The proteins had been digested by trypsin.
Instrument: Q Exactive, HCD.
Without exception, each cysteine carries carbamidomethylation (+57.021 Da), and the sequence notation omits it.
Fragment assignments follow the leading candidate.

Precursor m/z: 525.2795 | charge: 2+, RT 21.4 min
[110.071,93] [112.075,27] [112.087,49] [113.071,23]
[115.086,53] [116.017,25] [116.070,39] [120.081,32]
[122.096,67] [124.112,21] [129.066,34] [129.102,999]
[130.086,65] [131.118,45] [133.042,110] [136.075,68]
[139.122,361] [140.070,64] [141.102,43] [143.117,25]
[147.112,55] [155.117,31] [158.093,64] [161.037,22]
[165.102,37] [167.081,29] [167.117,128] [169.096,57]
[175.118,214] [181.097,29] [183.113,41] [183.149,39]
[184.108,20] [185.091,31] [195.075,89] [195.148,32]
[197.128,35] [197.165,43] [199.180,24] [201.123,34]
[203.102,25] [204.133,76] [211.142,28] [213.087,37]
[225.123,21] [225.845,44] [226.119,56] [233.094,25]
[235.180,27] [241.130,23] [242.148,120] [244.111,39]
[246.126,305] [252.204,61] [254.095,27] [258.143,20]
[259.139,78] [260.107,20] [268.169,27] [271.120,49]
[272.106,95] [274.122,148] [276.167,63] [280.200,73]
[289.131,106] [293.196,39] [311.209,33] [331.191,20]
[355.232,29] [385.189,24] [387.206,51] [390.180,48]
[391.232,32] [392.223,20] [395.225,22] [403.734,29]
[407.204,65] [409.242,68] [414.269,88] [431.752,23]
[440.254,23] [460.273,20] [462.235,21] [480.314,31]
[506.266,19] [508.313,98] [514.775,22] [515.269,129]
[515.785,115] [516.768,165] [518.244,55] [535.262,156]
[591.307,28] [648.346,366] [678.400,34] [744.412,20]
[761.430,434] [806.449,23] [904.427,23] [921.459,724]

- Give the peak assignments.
  175.118 y1 +R, 276.167 y2 +T, 407.204 y3 +M, 535.262 y4 +Q, 648.346 y5 +L, 761.430 y6 +I, 921.459 y7 +C, 289.131 b2 +KC, 158.093 y1-NH3, 259.139 y2-NH3, 390.180 y3-NH3, 904.427 y7-NH3, 271.120 b2-H2O, 272.106 b2-NH3, 385.189 b3-NH3, 516.768 precursor-NH3^2, 355.232 internal-ILQ, 387.206 internal-CIL, 112.087 immonium R-NH3, 133.042 immonium C(cam)

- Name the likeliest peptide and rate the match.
  KCILQMTR (confidence 0.99)

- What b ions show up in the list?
  b2.